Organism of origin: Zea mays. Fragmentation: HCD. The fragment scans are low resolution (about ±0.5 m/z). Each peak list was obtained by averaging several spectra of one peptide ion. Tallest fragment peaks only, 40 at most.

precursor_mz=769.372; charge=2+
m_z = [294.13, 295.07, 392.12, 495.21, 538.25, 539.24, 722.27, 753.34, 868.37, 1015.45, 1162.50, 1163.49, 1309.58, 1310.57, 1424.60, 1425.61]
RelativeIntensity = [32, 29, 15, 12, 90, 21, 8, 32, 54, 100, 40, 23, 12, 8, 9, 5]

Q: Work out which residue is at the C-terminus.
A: Lysine, i.e. K.

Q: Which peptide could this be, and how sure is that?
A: LDFFFDTNPFFK
Assignment confidence: 0.99
Close rivals: none

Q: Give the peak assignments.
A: y2 at 294.13, a4 at 495.21, y4 at 538.25, y4 iso1 at 539.24, y6 at 753.34, y7 at 868.37, y8 at 1015.45, y9 at 1162.50, y9 iso1 at 1163.49, y10 at 1309.58, y10 iso1 at 1310.57, y11 at 1424.60, y11 iso1 at 1425.61